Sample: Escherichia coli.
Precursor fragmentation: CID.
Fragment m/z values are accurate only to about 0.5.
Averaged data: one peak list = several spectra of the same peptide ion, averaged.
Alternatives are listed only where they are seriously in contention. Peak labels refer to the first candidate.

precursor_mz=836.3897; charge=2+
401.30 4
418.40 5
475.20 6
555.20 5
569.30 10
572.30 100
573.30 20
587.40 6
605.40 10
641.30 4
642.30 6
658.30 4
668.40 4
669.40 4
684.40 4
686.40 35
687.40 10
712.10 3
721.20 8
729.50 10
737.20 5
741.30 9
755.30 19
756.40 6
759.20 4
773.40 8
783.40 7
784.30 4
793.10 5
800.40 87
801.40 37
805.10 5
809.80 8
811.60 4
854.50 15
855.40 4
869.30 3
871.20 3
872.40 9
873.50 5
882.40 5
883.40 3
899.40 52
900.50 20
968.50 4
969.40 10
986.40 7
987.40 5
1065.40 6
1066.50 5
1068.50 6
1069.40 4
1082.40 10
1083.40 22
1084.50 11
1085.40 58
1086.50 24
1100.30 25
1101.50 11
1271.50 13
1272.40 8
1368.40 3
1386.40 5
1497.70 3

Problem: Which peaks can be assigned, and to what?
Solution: y4 (475.20), y5 +P (572.30), y6 +N (686.40), y7 +N (800.40), y8 +V (899.40), y9 +W (1085.40), y11 +GE (1271.50), y13 2+ +AD (729.50), b6 (587.40), b7 +W (773.40), b8 +V (872.40), b9 +N (986.40), b10 +N (1100.30), b14 (1497.70), y5-NH3 (555.20), y6-H2O (668.40), y7-NH3 (783.40), y8-NH3 (882.40), y9-NH3 (1068.50), b6-H2O (569.30), b7-H2O (755.30), b8-H2O (854.50), b9-H2O (968.50), b9-NH3 (969.40), b10-H2O (1082.40), b10-NH3 (1083.40), y5 iso1 (573.30), y6 iso1 (687.40), b7-H2O iso1 (756.40), y7-NH3 iso1 (784.30), y7 iso1 (801.40), b8-H2O iso1 (855.40), b8 iso1 (873.50), y8-NH3 iso1 (883.40), y8 iso1 (900.50), b9 iso1 (987.40), y9-NH3 iso1 (1069.40), b10-NH3 iso1 (1084.50), y9 iso1 (1086.50), b10 iso1 (1101.50), y11 iso1 (1272.40)

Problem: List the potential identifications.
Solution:
1) LTADGEWVNNPGNER [secure]